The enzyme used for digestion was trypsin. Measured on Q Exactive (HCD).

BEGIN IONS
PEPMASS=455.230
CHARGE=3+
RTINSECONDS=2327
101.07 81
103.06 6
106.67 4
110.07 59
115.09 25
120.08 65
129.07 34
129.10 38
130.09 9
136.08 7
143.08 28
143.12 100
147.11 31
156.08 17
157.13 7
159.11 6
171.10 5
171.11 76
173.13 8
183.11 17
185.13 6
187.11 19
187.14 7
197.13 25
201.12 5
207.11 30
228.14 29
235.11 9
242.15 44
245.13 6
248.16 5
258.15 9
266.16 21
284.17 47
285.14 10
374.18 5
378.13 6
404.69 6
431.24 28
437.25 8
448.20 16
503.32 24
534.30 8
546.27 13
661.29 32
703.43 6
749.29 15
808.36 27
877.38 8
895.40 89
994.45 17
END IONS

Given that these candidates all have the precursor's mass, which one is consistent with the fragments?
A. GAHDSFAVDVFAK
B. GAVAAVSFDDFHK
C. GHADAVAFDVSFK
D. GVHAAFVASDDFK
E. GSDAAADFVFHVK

Choose B, GAVAAVSFDDFHK. b and y ions that find a matching peak: 3 for A, 11 for B, 1 for C, 1 for D and 1 for E.

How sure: 99%
Annotated peaks: y1 (147.11); y2 (284.17); y3 (431.24); y4 (546.27); y5 (661.29); y6 (808.36); y6++ (404.69); y7 (895.40); y7++ (448.20); b2 (129.07); b3 (228.14); y1-H2O (129.10); y1-NH3 (130.09); y2-H2O (266.16); y7-H2O (877.38); a2 (101.07); int. AA-CO (115.09); int. AA (143.08); int. AV-CO (143.12); int. VS-CO (159.11); int. AV (171.11); int. VS (187.11); int. SF-CO (207.11); int. SF (235.11); int. AVA (242.15); int. AVS (258.15); int. FH (285.14); int. FDD (378.13); immonium H (110.07); immonium F (120.08)